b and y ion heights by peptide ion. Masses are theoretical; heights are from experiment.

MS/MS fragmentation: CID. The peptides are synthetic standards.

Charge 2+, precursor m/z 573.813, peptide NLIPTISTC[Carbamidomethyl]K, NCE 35
228.134 = 8 (b2)
307.143 = 1 (y2)
341.218 = 51 (b3)
403.707 = 2 (y7^2)
408.191 = 1 (y3)
438.271 = 1 (b4)
460.250 = 4 (y8^2)
495.223 = 2 (y4)
516.792 = 1 (y9^2)
539.319 = 1 (b5)
608.307 = 1 (y5)
652.403 = 1 (b6)
709.355 = 1 (y6)
739.435 = 1 (b7)
806.408 = 100 (y7)
840.483 = 1 (b8)
919.492 = 15 (y8)
1000.513 = 1 (b9)
1032.576 = 1 (y9)

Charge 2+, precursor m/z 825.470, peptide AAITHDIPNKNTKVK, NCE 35
246.181 = 2 (y2)
256.166 = 2 (b3)
357.213 = 1 (b4)
374.276 = 1 (y3)
410.222 = 1 (b8^2)
467.243 = 10 (b9^2)
475.324 = 5 (y4)
494.272 = 11 (b5)
531.291 = 1 (b10^2)
588.312 = 1 (b11^2)
589.367 = 11 (y5)
609.299 = 68 (b6)
638.836 = 9 (b12^2)
647.367 = 15 (y11^2)
697.891 = 30 (y12^2)
702.883 = 32 (b13^2)
717.462 = 3 (y6)
722.383 = 82 (b7)
752.418 = 100 (b14^2)
754.433 = 19 (y13^2)
789.952 = 6 (y14^2)
819.436 = 1 (b8)
831.505 = 1 (y7)
928.557 = 99 (y8)
933.479 = 7 (b9)
1041.641 = 55 (y9)
1061.574 = 9 (b10)
1156.668 = 34 (y10)
1175.617 = 2 (b11)
1276.664 = 8 (b12)
1293.727 = 17 (y11)
1394.775 = 4 (y12)
1404.759 = 3 (b13)
1503.828 = 1 (b14)
1507.859 = 1 (y13)

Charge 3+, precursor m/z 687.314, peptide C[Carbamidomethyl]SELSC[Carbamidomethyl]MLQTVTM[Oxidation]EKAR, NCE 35
246.156 = 1 (y2)
248.070 = 7 (b2)
252.150 = 1 (y4^2)
374.251 = 3 (y3)
376.192 = 3 (y6^2)
377.113 = 16 (b3)
425.726 = 2 (y7^2)
476.250 = 4 (y8^2)
490.197 = 7 (b4)
503.294 = 2 (y4)
540.279 = 6 (y9^2)
577.229 = 2 (b5)
596.821 = 13 (y10^2)
662.342 = 11 (y11^2)
737.259 = 3 (b6)
742.357 = 28 (y12^2)
751.377 = 8 (y6)
785.873 = 100 (y13^2)
842.415 = 62 (y14^2)
850.445 = 5 (y7)
868.300 = 2 (b7)
906.936 = 68 (y15^2)
907.893 = 19 (b15^2)
943.412 = 3 (b16^2)
950.452 = 15 (y16^2)
951.493 = 8 (y8)
981.384 = 1 (b8)
1079.551 = 2 (y9)
1109.442 = 1 (b9)
1192.635 = 1 (y10)
1210.490 = 1 (b10)
1309.558 = 1 (b11)
1323.676 = 1 (y11)
1410.606 = 1 (b12)
1557.642 = 1 (b13)
1686.684 = 1 (b14)

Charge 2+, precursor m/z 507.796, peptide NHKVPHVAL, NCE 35
203.139 = 11 (y2)
220.137 = 1 (y4^2)
240.140 = 1 (b4^2)
252.109 = 18 (b2)
302.207 = 2 (y3)
318.197 = 1 (y6^2)
357.196 = 5 (b6^2)
380.204 = 6 (b3)
382.245 = 1 (y7^2)
406.730 = 50 (b7^2)
439.266 = 3 (y4)
442.248 = 100 (b8^2)
450.774 = 39 (y8^2)
479.272 = 21 (b4)
536.319 = 15 (y5)
576.325 = 1 (b5)
635.388 = 9 (y6)
713.384 = 6 (b6)
763.482 = 20 (y7)
812.453 = 20 (b7)
883.490 = 31 (b8)
900.541 = 1 (y8)

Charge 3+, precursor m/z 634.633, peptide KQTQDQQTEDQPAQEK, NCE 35
257.161 = 1 (b2)
276.155 = 12 (y2)
286.656 = 6 (y5^2)
301.151 = 1 (b5^2)
350.685 = 2 (y6^2)
358.208 = 2 (b3)
365.180 = 3 (b6^2)
404.214 = 8 (y3)
408.198 = 4 (y7^2)
429.209 = 7 (b7^2)
472.720 = 5 (y8^2)
475.251 = 4 (y4)
479.733 = 15 (b8^2)
486.267 = 4 (b4)
523.243 = 11 (y9^2)
544.254 = 26 (b9^2)
572.304 = 100 (y5)
587.273 = 6 (y10^2)
601.768 = 34 (b10^2)
651.302 = 4 (y11^2)
665.797 = 84 (b11^2)
700.362 = 15 (y6)
708.815 = 6 (y12^2)
714.323 = 3 (b12^2)
729.353 = 12 (b6)
749.842 = 8 (b13^2)
772.845 = 2 (y13^2)
813.871 = 50 (b14^2)
815.389 = 42 (y7)
823.369 = 7 (y14^2)
857.411 = 11 (b7)
878.393 = 25 (b15^2)
887.398 = 1 (y15^2)
944.432 = 19 (y8)
958.459 = 6 (b8)
1045.480 = 11 (y9)
1087.501 = 5 (b9)
1173.538 = 1 (y10)
1202.528 = 4 (b10)
1301.597 = 1 (y11)
1330.587 = 3 (b11)

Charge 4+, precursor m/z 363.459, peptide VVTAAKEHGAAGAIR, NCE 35
175.119 = 1 (y1)
180.124 = 1 (y3^2)
199.144 = 7 (b2)
208.634 = 1 (y4^2)
244.153 = 2 (y5^2)
251.477 = 1 (y8^3)
279.672 = 1 (y6^2)
288.203 = 5 (y2)
294.491 = 1 (y9^3)
298.500 = 1 (b9^3)
300.192 = 1 (b3)
308.182 = 1 (y7^2)
322.179 = 5 (b10^3)
337.189 = 1 (y10^3)
345.858 = 3 (b11^3)
350.205 = 1 (b7^2)
359.240 = 1 (y3)
371.229 = 1 (b4)
376.712 = 1 (y8^2)
384.548 = 3 (y12^3)
388.544 = 1 (b13^3)
416.262 = 6 (y4)
418.230 = 100 (y13^3)
418.735 = 100 (b8^2)
426.238 = 1 (b14^3)
441.233 = 1 (y9^2)
442.266 = 1 (b5)
447.246 = 1 (b9^2)
451.253 = 75 (y14^3)
482.764 = 1 (b10^2)
487.299 = 6 (y5)
505.281 = 1 (y10^2)
518.283 = 1 (b11^2)
540.799 = 3 (y11^2)
546.793 = 2 (b12^2)
558.336 = 1 (y6)
570.361 = 1 (b6)
576.318 = 3 (y12^2)
582.312 = 1 (b13^2)
615.357 = 1 (y7)
626.841 = 1 (y13^2)
676.376 = 1 (y14^2)
699.404 = 1 (b7)
752.416 = 1 (y8)
836.462 = 1 (b8)
881.459 = 1 (y9)

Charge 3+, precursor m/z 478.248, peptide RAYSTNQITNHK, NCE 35
147.113 = 3 (y1)
196.108 = 1 (b3^2)
199.611 = 100 (y3^2)
228.146 = 8 (b2)
250.135 = 4 (y4^2)
284.172 = 4 (y2)
290.148 = 4 (b5^2)
347.169 = 13 (b6^2)
370.706 = 10 (y6^2)
391.209 = 26 (b3)
411.199 = 43 (b7^2)
427.728 = 17 (y7^2)
467.741 = 33 (b8^2)
499.262 = 97 (y4)
518.265 = 7 (b9^2)
579.289 = 51 (b5)
603.299 = 3 (y10^2)
612.346 = 58 (y5)
638.818 = 2 (y11^2)
643.815 = 31 (b11^2)
693.331 = 26 (b6)
740.405 = 16 (y6)
821.390 = 40 (b7)
854.448 = 3 (y7)
934.474 = 2 (b8)
1042.528 = 1 (y9)
1149.565 = 1 (b10)

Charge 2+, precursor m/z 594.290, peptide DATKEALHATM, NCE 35
187.071 = 4 (b2)
251.106 = 17 (y2)
288.119 = 8 (b3)
322.143 = 8 (y3)
322.165 = 8 (y6^2)
365.193 = 1 (b7^2)
386.687 = 1 (y7^2)
416.214 = 5 (b4)
433.722 = 83 (b8^2)
450.734 = 6 (y8^2)
459.202 = 27 (y4)
469.241 = 70 (b9^2)
501.258 = 36 (y9^2)
519.764 = 100 (b10^2)
536.776 = 36 (y10^2)
545.257 = 9 (b5)
572.286 = 16 (y5)
616.294 = 11 (b6)
643.323 = 11 (y6)
729.378 = 45 (b7)
772.366 = 25 (y7)
866.437 = 48 (b8)
900.461 = 13 (y8)
937.474 = 36 (b9)
1001.508 = 7 (y9)
1038.521 = 4 (b10)
1072.546 = 1 (y10)

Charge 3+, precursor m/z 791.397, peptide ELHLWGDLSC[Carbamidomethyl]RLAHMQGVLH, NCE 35
243.134 = 1 (b2)
247.142 = 1 (b4^2)
269.161 = 6 (y2)
277.158 = 1 (y5^2)
340.182 = 1 (b5^2)
368.229 = 3 (y3)
380.193 = 17 (b3)
411.208 = 4 (y7^2)
425.251 = 4 (y4)
426.206 = 1 (b7^2)
446.727 = 3 (y8^2)
493.277 = 12 (b4)
503.269 = 3 (y9^2)
526.264 = 2 (b9^2)
553.309 = 7 (y5)
581.319 = 4 (y10^2)
606.279 = 11 (b10^2)
661.334 = 19 (y11^2)
679.356 = 14 (b5)
684.330 = 17 (b11^2)
684.350 = 17 (y6)
704.850 = 13 (y12^2)
736.378 = 12 (b6)
740.872 = 9 (b12^2)
761.393 = 34 (y13^2)
776.390 = 9 (b13^2)
818.906 = 5 (y14^2)
821.409 = 6 (y7)
844.920 = 4 (b14^2)
847.417 = 72 (y15^2)
851.405 = 13 (b7)
892.446 = 5 (y8)
910.440 = 7 (b15^2)
940.456 = 100 (y16^2)
964.489 = 4 (b8)
974.469 = 8 (b16^2)
996.998 = 56 (y17^2)
1002.980 = 6 (b17^2)
1005.530 = 3 (y9)
1051.521 = 2 (b9)
1052.514 = 19 (b18^2)
1065.528 = 20 (y18^2)
1122.070 = 4 (y19^2)
1161.631 = 2 (y10)
1321.662 = 1 (y11)
1367.652 = 1 (b11)
1408.694 = 1 (y12)
1480.737 = 1 (b12)
1551.774 = 1 (b13)

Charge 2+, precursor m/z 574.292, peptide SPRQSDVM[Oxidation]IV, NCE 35
185.092 = 1 (b2)
231.170 = 6 (y2)
336.159 = 1 (b6^2)
341.193 = 2 (b3)
378.206 = 6 (y3)
459.211 = 39 (b8^2)
469.252 = 2 (b4)
477.274 = 4 (y4)
482.250 = 1 (y8^2)
515.753 = 100 (b9^2)
556.284 = 38 (b5)
592.301 = 1 (y5)
671.311 = 3 (b6)
679.333 = 1 (y6)
770.379 = 9 (b7)
807.392 = 1 (y7)
917.415 = 20 (b8)
963.493 = 1 (y8)
1030.499 = 2 (b9)
1060.546 = 1 (y9)

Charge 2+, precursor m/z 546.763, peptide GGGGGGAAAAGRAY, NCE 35
172.072 = 1 (b3)
182.081 = 8 (y1)
229.093 = 2 (b4)
253.118 = 13 (y2)
286.115 = 5 (b5)
340.180 = 1 (y7^2)
343.136 = 4 (b6)
404.209 = 1 (y9^2)
409.219 = 14 (y3)
414.173 = 12 (b7)
420.707 = 31 (b12^2)
456.226 = 87 (b13^2)
461.230 = 4 (y11^2)
466.241 = 76 (y4)
485.210 = 26 (b8)
489.741 = 7 (y12^2)
518.252 = 2 (y13^2)
537.278 = 100 (y5)
556.247 = 11 (b9)
608.315 = 90 (y6)
627.284 = 35 (b10)
679.352 = 87 (y7)
684.306 = 6 (b11)
750.389 = 15 (y8)
807.411 = 11 (y9)
840.407 = 38 (b12)
864.432 = 9 (y10)
911.444 = 13 (b13)
921.454 = 1 (y11)
978.475 = 1 (y12)

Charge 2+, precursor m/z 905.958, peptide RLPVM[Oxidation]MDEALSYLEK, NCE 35
270.192 = 5 (b2)
276.155 = 14 (y2)
367.245 = 2 (b3)
389.239 = 32 (y3)
412.232 = 4 (y7^2)
430.212 = 2 (b7^2)
466.314 = 10 (b4)
494.733 = 11 (b8^2)
530.252 = 26 (b9^2)
534.266 = 6 (y9^2)
552.303 = 37 (y4)
586.794 = 16 (b10^2)
613.349 = 14 (b5)
630.310 = 15 (b11^2)
639.335 = 47 (y5)
673.304 = 7 (y11^2)
711.841 = 20 (b12^2)
722.839 = 7 (y12^2)
744.390 = 17 (b6)
752.419 = 35 (y6)
768.383 = 30 (b13^2)
771.365 = 34 (y13^2)
823.456 = 46 (y7)
832.905 = 55 (b14^2)
859.416 = 100 (b7)
952.499 = 84 (y8)
988.459 = 35 (b8)
1059.496 = 42 (b9)
1067.526 = 14 (y9)
1172.580 = 76 (b10)
1198.566 = 8 (y10)
1259.612 = 58 (b11)
1345.601 = 3 (y11)
1422.676 = 57 (b12)
1444.670 = 4 (y12)
1535.760 = 53 (b13)
1541.723 = 11 (y13)
1654.807 = 3 (y14)
1664.802 = 63 (b14)

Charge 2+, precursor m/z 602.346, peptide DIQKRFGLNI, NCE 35
229.118 = 15 (b2)
246.145 = 13 (y2)
321.190 = 1 (b5^2)
357.177 = 11 (b3)
359.229 = 2 (y3)
360.214 = 1 (y6^2)
394.724 = 1 (b6^2)
416.250 = 1 (y4)
423.235 = 8 (b7^2)
424.261 = 3 (y7^2)
479.777 = 65 (b8^2)
485.272 = 3 (b4)
488.290 = 47 (y8^2)
536.799 = 38 (b9^2)
544.832 = 100 (y9^2)
563.319 = 15 (y5)
641.373 = 22 (b5)
719.420 = 50 (y6)
788.441 = 13 (b6)
845.463 = 14 (b7)
847.515 = 55 (y7)
958.547 = 44 (b8)
975.573 = 26 (y8)
1072.590 = 1 (b9)
1088.657 = 1 (y9)